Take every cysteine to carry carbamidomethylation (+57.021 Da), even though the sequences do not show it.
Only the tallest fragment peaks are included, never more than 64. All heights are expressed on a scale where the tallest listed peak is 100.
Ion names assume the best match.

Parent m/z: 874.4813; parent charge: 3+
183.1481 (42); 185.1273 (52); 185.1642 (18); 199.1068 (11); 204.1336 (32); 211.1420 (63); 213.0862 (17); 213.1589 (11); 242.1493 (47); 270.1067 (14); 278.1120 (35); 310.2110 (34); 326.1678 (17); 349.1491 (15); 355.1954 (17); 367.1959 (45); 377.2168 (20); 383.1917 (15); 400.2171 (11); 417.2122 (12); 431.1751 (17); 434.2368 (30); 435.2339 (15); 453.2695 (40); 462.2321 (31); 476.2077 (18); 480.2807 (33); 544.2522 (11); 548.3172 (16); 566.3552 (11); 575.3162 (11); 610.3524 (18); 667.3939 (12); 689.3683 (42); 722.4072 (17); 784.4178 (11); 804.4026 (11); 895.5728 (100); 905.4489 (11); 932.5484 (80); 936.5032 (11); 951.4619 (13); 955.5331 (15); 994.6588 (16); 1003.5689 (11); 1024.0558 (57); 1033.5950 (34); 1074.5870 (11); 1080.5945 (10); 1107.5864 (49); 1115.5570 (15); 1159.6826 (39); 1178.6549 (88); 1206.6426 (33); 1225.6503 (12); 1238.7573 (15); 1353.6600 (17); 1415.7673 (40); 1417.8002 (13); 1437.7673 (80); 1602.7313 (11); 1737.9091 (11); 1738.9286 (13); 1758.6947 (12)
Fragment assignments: none made
Interpretation: unknown

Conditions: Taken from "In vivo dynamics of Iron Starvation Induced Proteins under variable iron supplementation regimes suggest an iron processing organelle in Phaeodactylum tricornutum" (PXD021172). Source species: Phaeodactylum tricornutum. Recorded for this sample: material: cells. The protease used was trypsin. Instrument | Q Exactive Plus.